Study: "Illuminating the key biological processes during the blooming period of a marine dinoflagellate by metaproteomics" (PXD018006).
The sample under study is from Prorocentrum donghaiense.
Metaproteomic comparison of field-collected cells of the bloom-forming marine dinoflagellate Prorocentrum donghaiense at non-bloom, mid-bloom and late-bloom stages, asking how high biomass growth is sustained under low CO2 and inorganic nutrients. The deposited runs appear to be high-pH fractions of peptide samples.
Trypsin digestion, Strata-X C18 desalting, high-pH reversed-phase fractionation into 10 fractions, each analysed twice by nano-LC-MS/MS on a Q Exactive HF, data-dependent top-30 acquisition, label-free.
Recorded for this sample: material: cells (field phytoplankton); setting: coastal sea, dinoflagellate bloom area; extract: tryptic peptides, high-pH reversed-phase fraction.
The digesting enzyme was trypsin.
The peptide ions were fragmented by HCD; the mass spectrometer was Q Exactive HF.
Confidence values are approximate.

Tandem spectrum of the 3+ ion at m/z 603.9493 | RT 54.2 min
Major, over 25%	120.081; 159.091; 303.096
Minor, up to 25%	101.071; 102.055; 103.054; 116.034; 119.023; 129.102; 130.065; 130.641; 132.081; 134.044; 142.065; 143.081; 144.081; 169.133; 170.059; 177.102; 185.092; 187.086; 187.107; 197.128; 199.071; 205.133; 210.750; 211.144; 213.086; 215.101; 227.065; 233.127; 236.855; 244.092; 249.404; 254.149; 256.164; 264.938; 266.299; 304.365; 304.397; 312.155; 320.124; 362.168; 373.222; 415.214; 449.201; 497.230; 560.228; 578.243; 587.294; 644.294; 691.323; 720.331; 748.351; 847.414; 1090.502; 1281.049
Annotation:
| m/z | ion |
|---|---|
| 101.071 | Imm-Q |
| 102.055 | Imm-E |
| 116.034 | y1-H2O |
| 120.081 | Imm-F |
| 134.044 | y1 |
| 159.091 | Imm-W |
| 169.133 | internal PV-CO |
| 185.092 | internal DP-CO |
| 197.128 | internal PV |
| 213.086 | internal DP |
| 244.092 | internal QD |
| 254.149 | internal PVG |
| 312.155 | internal DPV |
| 320.124 | y2 |
| 449.201 | b4 |
| 560.228 | b5-H2O |
| 578.243 | b5 |
| 587.294 | internal PVGFW |
| 691.323 | b6 |
| 720.331 | y6 |
| 748.351 | b7 |
| 847.414 | b8 |
| 1090.502 | b10 |
Best match: AFETELGVQDPVGFWD
Est. probability: 0.99
Elemental formula: C84H116N18O27
Cleavages seen: 8 of 15
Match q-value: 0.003
Protein match: Uncharacterized protein (PCOR1329_LOCUS28592, A0ABN9SEK4)
Specificity: one end was not made by the enzyme
Stretches of unproven order: A1-T4, Q9-D10, P11-F14